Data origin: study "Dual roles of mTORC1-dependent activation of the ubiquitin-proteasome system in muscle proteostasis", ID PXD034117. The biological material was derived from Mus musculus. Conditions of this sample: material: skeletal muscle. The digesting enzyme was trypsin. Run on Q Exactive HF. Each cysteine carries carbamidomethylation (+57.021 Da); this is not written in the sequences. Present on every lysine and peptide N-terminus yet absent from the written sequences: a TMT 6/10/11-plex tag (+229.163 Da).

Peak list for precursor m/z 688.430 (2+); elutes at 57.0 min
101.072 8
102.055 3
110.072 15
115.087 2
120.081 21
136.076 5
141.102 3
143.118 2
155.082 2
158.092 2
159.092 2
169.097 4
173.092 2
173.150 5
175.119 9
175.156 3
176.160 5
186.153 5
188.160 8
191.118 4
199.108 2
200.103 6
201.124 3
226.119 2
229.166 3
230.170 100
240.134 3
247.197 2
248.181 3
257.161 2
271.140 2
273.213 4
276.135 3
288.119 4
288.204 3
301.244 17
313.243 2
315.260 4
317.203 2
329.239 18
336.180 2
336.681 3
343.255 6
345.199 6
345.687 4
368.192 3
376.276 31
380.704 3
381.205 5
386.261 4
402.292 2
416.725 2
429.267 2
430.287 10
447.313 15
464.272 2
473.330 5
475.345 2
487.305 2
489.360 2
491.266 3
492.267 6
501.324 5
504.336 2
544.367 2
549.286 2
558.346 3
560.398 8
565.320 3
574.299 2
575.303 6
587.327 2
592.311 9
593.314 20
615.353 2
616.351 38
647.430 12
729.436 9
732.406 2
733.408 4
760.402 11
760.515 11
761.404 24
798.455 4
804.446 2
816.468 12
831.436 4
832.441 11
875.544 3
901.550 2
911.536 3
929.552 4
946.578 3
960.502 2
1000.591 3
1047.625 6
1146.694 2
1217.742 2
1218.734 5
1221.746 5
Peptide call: VTADISLAK, probability 0.85
Elemental formula: C56[13C]8H112N12[15N]2O18 | Theoretical neutral mass: 1374.8488 Da | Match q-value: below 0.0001 | Residues whose order the peaks leave open: none
Interpreted peaks: y1 (376.276); y2 (447.313); y3 (560.398); y4 (647.430); y5 (760.515); y6 (875.544); y7 (946.578); y8 (1047.625); b1 (329.239); b2 (430.287); b3 (501.324); b4 (616.351); b5 (729.436); b6 (816.468); b7 (929.552); b8 (1000.591); y6-H2O 2+ (429.267); b6-H2O (798.455); b7-H2O (911.536); a1 (301.244); a2 (402.292); a3 (473.330); internal-TAD (288.119); intact tag (230.170)